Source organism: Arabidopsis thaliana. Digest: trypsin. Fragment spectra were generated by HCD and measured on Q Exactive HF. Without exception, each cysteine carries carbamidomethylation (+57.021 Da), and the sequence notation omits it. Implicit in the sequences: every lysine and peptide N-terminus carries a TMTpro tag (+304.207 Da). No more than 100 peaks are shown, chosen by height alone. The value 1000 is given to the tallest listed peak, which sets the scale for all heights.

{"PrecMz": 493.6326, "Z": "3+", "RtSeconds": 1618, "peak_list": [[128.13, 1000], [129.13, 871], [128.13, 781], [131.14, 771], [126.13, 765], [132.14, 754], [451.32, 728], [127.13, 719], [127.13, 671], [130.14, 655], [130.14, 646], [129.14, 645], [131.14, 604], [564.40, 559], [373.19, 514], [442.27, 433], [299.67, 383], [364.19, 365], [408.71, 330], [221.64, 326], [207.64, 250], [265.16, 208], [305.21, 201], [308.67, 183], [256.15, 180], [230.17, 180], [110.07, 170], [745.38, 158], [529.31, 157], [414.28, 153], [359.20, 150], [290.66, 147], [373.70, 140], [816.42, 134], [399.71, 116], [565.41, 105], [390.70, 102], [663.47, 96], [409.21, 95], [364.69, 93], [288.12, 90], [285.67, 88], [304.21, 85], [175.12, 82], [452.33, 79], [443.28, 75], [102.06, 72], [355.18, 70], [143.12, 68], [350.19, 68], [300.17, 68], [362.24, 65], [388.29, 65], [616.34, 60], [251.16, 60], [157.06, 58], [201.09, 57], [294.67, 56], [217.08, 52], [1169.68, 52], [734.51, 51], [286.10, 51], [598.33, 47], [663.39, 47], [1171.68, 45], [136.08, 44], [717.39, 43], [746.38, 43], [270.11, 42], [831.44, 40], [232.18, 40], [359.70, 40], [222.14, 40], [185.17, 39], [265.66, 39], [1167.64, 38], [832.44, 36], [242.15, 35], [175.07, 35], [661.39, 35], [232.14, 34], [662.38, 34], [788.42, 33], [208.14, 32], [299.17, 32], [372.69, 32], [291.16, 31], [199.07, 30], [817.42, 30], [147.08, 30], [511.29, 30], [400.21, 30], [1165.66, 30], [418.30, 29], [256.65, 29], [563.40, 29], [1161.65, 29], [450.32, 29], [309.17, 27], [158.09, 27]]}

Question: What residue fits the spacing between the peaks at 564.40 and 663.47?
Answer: The gap comes to 99.07. The residue that fits is valine (V), residue mass 99.07.

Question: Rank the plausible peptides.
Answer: HSSEAVLK 99%

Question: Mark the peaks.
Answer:
m/z 102.06: Imm-E
m/z 110.07: Imm-H
m/z 126.13: tag reporter
m/z 127.13: tag reporter
m/z 127.13: tag reporter
m/z 128.13: tag reporter
m/z 128.13: tag reporter
m/z 129.13: tag reporter
m/z 129.14: tag reporter
m/z 130.14: tag reporter
m/z 130.14: tag reporter
m/z 131.14: tag reporter
m/z 131.14: tag reporter
m/z 132.14: tag reporter
m/z 147.08: int. SS-28
m/z 157.06: int. SS-18
m/z 175.07: int. SS
m/z 199.07: int. SE-18
m/z 201.09: int. EA
m/z 217.08: int. SE
m/z 221.64: b1^2+
m/z 222.14: b1^2+ isotope
m/z 256.15: b2-18^2+
m/z 256.65: b2-18^2+ isotope
m/z 265.16: b2^2+
m/z 265.66: b2^2+ isotope
m/z 270.11: int. SEA-18
m/z 288.12: int. SEA
m/z 299.67: b3-18^2+
m/z 300.17: b3-18^2+ isotope
m/z 305.21: whole tag
m/z 308.67: b3^2+
m/z 309.17: b3^2+ isotope
m/z 364.19: b4-18^2+
m/z 364.69: b4-18^2+ isotope
m/z 373.19: b4^2+
m/z 373.70: b4^2+ isotope
m/z 399.71: b5-18^2+
m/z 400.21: b5-18^2+ isotope
m/z 408.71: b5^2+
m/z 409.21: b5^2+ isotope
m/z 414.28: a1
m/z 442.27: b1
m/z 443.28: b1 isotope
m/z 451.32: y1
m/z 452.33: y1 isotope
m/z 511.29: b2-18
m/z 529.31: b2
m/z 564.40: y2
m/z 565.41: y2 isotope
m/z 598.33: b3-18
m/z 616.34: b3
m/z 663.47: y3
m/z 717.39: a4
m/z 734.51: y4
m/z 745.38: b4
m/z 746.38: b4 isotope
m/z 788.42: a5
m/z 816.42: b5
m/z 817.42: b5 isotope

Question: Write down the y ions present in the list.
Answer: y1, y2, y3 and y4.

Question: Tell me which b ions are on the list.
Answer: b1, b2, b3, b4 and b5.

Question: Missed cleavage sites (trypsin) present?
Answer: Missed sites: 0.

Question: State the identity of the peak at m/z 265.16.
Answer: That's b2^2+ at m/z 265.16, in other words the first 2 residues (HS), charge 2+.